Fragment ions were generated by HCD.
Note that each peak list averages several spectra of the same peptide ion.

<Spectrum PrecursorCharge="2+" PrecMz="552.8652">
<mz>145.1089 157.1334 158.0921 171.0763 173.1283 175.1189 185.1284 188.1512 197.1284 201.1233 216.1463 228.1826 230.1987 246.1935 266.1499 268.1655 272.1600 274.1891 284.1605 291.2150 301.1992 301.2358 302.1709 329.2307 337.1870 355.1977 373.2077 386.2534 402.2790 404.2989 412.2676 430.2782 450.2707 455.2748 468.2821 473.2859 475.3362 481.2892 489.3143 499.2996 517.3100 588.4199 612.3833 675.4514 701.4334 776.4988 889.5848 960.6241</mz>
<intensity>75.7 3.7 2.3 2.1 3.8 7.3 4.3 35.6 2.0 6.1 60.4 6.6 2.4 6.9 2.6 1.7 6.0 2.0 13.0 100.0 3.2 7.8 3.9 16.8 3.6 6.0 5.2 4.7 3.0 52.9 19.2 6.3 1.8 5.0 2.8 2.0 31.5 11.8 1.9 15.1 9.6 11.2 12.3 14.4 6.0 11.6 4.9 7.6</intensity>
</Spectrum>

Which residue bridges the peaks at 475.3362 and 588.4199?
Observed difference: 113.0837. Matching residue: leucine or isoleucine (L/I). Residue mass: 113.0841.

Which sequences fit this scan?
[iTRAQ4plex]-ALTSLALK[iTRAQ4plex], secure, 99%

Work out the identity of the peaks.
145.1089 → whole tag
157.1334 → internal LA-CO
173.1283 → internal SL-CO
185.1284 → internal LA
188.1512 → a1
201.1233 → internal SL
216.1463 → b1
272.1600 → internal SLA
274.1891 → y1-NH3
284.1605 → internal LTS-H2O
291.2150 → y1
301.2358 → a2
302.1709 → internal LTS
329.2307 → b2
373.2077 → internal TSLA
402.2790 → a3
404.2989 → y2
412.2676 → b3-H2O
430.2782 → b3
475.3362 → y3
489.3143 → a4
499.2996 → b4-H2O
517.3100 → b4
588.4199 → y4
612.3833 → b5-H2O
675.4514 → y5
701.4334 → b6
776.4988 → y6
889.5848 → y7

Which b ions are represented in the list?
b1, b2, b3, b4 and b6.

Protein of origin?
Large ribosomal subunit protein bL12cz (RPL12A, P36210), residues 145 to 152; the same sequence is also encoded elsewhere (other genes: 1).

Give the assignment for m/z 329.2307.
What appears at m/z 329.2307 is b2, namely the first 2 residues (AL), charge 1+.

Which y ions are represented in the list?
y1, y2, y3, y4, y5, y6 and y7.